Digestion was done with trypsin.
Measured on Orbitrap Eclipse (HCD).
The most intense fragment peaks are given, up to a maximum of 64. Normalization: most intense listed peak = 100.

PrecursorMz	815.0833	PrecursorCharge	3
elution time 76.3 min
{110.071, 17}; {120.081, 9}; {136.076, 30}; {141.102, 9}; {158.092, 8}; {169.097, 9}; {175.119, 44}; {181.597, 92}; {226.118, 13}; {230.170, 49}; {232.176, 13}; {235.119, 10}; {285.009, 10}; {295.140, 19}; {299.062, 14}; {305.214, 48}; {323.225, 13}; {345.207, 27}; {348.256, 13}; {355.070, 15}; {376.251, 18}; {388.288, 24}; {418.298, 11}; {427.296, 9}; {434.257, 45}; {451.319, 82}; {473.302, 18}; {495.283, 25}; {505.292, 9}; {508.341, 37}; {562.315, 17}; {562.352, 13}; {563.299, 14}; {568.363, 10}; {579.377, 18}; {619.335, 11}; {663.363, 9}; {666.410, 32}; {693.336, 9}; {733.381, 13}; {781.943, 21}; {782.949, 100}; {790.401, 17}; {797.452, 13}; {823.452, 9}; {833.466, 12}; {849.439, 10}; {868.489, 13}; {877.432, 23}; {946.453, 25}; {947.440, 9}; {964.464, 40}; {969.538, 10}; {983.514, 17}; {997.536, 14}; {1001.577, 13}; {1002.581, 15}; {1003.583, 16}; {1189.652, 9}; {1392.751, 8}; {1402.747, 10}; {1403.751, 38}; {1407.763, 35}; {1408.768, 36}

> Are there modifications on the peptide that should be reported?
Yes. To report: a TMTpro tag on the N-terminus and a TMTpro tag on K19.

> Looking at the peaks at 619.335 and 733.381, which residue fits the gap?
The match is asparagine (N): gap 114.046, residue mass 114.043.

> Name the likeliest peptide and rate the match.
(+304.21)-EANNGSSPAGSLADAMSQK(+304.21), almost certain, 99%

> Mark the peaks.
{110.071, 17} [none]; {120.081, 9} [none]; {136.076, 30} [none]; {141.102, 9} [none]; {158.092, 8} [none]; {169.097, 9} [none]; {175.119, 44} [none]; {181.597, 92} [none]; {226.118, 13} [int(PAG)]; {230.170, 49} [none]; {232.176, 13} [none]; {235.119, 10} [none]; {285.009, 10} [none]; {295.140, 19} [none]; {299.062, 14} [none]; {305.214, 48} [whole tag]; {323.225, 13} [none]; {345.207, 27} [none]; {348.256, 13} [none]; {355.070, 15} [none]; {376.251, 18} [none]; {388.288, 24} [none]; {418.298, 11} [none]; {427.296, 9} [none]; {434.257, 45} [b1]; {451.319, 82} [y1]; {473.302, 18} [none]; {495.283, 25} [none]; {505.292, 9} [b2]; {508.341, 37} [none]; {562.315, 17} [none]; {562.352, 13} [y2-NH3]; {563.299, 14} [none]; {568.363, 10} [none]; {579.377, 18} [y2]; {619.335, 11} [b3]; {663.363, 9} [none]; {666.410, 32} [y3]; {693.336, 9} [none]; {733.381, 13} [b4]; {781.943, 21} [none]; {782.949, 100} [none]; {790.401, 17} [b5]; {797.452, 13} [y4]; {823.452, 9} [none]; {833.466, 12} [none]; {849.439, 10} [a6]; {868.489, 13} [y5]; {877.432, 23} [b6]; {946.453, 25} [b7-H2O]; {947.440, 9} [b7-NH3]; {964.464, 40} [b7]; {969.538, 10} [none]; {983.514, 17} [y6]; {997.536, 14} [none]; {1001.577, 13} [none]; {1002.581, 15} [none]; {1003.583, 16} [none]; {1189.652, 9} [none]; {1392.751, 8} [none]; {1402.747, 10} [none]; {1403.751, 38} [none]; {1407.763, 35} [none]; {1408.768, 36} [none]

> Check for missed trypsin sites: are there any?
Zero.

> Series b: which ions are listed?
b1, b2, b3, b4, b5, b6 and b7.

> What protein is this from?
Signal transducer and activator of transcription 5B (Stat5b, P42232), residues 122 to 140.